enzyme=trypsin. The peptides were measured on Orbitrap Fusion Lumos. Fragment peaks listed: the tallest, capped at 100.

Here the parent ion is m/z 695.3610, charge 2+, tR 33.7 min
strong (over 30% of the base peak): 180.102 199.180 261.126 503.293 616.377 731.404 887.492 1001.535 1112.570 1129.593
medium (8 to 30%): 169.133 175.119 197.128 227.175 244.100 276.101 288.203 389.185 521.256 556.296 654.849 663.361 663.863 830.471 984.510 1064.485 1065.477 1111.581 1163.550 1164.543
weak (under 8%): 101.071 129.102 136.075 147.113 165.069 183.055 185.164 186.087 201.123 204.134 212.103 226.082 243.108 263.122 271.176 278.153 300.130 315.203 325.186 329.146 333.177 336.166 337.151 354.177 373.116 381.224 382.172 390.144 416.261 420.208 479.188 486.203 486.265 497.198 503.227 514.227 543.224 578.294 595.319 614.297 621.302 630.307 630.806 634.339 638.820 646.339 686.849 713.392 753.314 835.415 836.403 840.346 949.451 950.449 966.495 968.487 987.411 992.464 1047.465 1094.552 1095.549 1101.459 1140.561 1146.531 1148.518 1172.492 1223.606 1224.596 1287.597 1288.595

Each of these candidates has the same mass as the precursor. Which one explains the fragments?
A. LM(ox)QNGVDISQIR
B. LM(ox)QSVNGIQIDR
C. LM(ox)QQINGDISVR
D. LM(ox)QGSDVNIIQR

The answer is A. Tally of matched b and y ions: 14 for A, 6 for B, 7 for C and 7 for D.

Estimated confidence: 99%
Ions assigned:
101.07: Imm-Q
175.12: y1
197.13: b2-CH4SO
201.12: internal-IS
243.11: internal-QN
261.13: b2
271.18: y2-NH3
276.10: internal-M(ox)Q
288.20: y2
300.13: internal-QNG
325.19: b3-CH4SO
389.19: b3
390.14: internal-M(ox)QN
416.26: y3
486.20: b4-NH3
486.27: y4-NH3
503.23: b4
503.29: y4
543.22: b5-NH3
556.30: y10-H2O 2+
595.32: b6-CH4SO
616.38: y5
630.31: y11-NH3 2+
638.82: y11 2+
663.36: precursor-CH4SO 2+
663.86: precursor-CH4SO 2+ iso1
686.85: precursor-NH3 2+
713.39: y6-H2O
731.40: y6
830.47: y7
887.49: y8
984.51: y9-NH3
1001.54: y9
1111.58: y10-H2O
1112.57: y10-NH3
1129.59: y10
Another precursor seems to contribute: LIVDNSNITSEGK/2 at m/z 695.36, with y1 147.11, y2 204.13, b2 227.18, y3 333.18, y4 420.21, y5 521.26, y6 634.34, y8 835.42, y9 949.45, y10 1064.49, y11 1163.55